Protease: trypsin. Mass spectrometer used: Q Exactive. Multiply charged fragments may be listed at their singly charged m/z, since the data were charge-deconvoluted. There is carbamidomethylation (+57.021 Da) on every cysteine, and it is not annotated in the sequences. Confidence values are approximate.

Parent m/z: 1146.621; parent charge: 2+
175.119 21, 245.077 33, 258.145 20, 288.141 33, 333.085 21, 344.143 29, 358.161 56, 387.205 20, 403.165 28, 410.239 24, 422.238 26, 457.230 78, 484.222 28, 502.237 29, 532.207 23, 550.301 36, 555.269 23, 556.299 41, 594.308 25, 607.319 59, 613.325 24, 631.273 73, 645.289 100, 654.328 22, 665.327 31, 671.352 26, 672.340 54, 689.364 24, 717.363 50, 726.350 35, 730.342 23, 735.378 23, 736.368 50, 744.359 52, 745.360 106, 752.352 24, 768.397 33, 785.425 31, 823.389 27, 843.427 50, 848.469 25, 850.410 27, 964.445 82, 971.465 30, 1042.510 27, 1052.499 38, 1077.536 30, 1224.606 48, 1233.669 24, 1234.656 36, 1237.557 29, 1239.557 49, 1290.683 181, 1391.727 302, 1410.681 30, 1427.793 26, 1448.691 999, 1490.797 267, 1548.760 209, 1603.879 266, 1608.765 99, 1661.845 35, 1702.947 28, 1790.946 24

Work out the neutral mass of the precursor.
(m/z − 1.00728) × 2 = 2291.227 Da.

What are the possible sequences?
AGLFNSVIVTGGNTLLQGFVER
Conf.: 0.99

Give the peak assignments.
| m/z | ion |
|---|---|
| 175.12 | y1 |
| 550.30 | y4 |
| 607.32 | y5 |
| 735.38 | y6 |
| 848.47 | y7 |
| 1233.67 | y11 |
| 1290.68 | y12 |
| 1391.73 | y13 |
| 1490.80 | y14 |
| 1603.88 | y15 |
| 1702.95 | y16 |
| 689.36 | b7 |
| 717.36 | y6-H2O |
| 671.35 | b7-H2O |
| 672.34 | b7-NH3 |
| 785.43 | b8-NH3 |
| 258.15 | internal VTG |